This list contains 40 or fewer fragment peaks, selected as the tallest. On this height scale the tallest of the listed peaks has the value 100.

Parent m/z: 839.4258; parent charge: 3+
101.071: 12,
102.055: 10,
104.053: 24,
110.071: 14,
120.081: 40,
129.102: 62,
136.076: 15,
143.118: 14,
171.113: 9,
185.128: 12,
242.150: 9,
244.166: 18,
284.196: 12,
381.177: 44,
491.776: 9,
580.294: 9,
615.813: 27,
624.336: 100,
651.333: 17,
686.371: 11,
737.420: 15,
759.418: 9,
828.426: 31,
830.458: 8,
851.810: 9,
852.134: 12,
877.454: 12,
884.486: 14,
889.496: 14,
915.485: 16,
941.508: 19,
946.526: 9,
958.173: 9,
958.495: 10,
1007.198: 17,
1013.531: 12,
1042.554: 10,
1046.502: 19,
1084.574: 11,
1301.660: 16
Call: LAVMGGFSPADLAAMAEFIPPADPK [fairly confident]
Elemental formula: C115H178N26O33S2; Theoretical neutral mass: 2515.2491 Da; Mass error: +2.6 ppm; Explained intensity: 60%; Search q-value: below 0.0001; Source protein: Uncharacterized protein (Amuc_0464, B2UNJ0); Location: 138-162; Measured neutral mass: 2515.256 Da; Residues whose order the peaks leave open: L1-A2, M4-S8, P9-D11, L12-A14, P20-D23, P24-K25
Ion assignments:
101.071: 12 [none],
102.055: 10 [E immonium],
104.053: 24 [M immonium],
110.071: 14 [none],
120.081: 40 [F immonium],
129.102: 62 [y1-H2O+],
136.076: 15 [none],
143.118: 14 [int. AV-CO],
171.113: 9 [int. AV],
185.128: 12 [b2+],
242.150: 9 [none],
244.166: 18 [y2+],
284.196: 12 [b3+],
381.177: 44 [int. PPAD],
491.776: 9 [none],
580.294: 9 [none],
615.813: 27 [none],
624.336: 100 [y6+],
651.333: 17 [none],
686.371: 11 [none],
737.420: 15 [y7+],
759.418: 9 [none],
828.426: 31 [none],
830.458: 8 [none],
851.810: 9 [none],
852.134: 12 [none],
877.454: 12 [y17++],
884.486: 14 [y8+],
889.496: 14 [none],
915.485: 16 [none],
941.508: 19 [none],
946.526: 9 [none],
958.173: 9 [none],
958.495: 10 [none],
1007.198: 17 [none],
1013.531: 12 [y9+],
1042.554: 10 [none],
1046.502: 19 [b11+],
1084.574: 11 [y10+],
1301.660: 16 [b14+]

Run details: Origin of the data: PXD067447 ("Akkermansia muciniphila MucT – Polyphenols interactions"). The biological material was derived from Akkermansia muciniphila ATCC BAA-835. Experimental condition: strain: MucT (ATCC BAA-835); material: cells; medium: basal medium; treatment: vehicle control; time: 21 h. Cleavage enzyme: trypsin. MS2 spectra: HCD, acquired on Orbitrap Exploris 480.